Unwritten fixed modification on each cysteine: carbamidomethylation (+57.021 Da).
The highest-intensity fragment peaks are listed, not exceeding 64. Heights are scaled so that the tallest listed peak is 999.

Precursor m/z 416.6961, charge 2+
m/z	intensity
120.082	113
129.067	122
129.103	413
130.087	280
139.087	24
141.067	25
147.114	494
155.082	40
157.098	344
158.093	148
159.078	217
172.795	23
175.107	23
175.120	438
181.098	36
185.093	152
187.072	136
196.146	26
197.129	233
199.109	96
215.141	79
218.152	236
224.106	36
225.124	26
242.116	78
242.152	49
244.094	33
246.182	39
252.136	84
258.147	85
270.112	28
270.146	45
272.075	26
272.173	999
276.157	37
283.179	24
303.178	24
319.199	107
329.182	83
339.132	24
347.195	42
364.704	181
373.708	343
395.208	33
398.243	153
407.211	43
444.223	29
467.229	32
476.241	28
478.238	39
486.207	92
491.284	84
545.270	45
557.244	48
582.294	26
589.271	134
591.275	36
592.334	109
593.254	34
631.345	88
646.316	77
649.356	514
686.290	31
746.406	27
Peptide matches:
  DATTGDPR [98%]
Chemical formula: C32H53N11O15; Calculated monoisotopic mass: 831.3723 Da; Intensity explained: 27%; Backbone bonds with an ion: 5 of 7; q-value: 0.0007; Observed mass: 831.378 Da
Marked peaks: y1 at 175.120; y2 at 272.173; y4 at 444.223; y5 at 545.270; y6 at 646.316; b2 at 187.072; y1-NH3 at 158.093; b3-H2O at 270.112; a2 at 159.078

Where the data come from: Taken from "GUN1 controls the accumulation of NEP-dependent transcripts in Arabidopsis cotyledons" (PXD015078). The sample analysed here came from Arabidopsis thaliana. Conditions of this sample: strain: Col-0; genotype: wild type; material: seedlings (cotyledons); treatment: lincomycin; time: 6 days after sowing; extract: soluble protein fraction. The peptides come from proteins digested with trypsin. Instrument for these spectra: Q Exactive.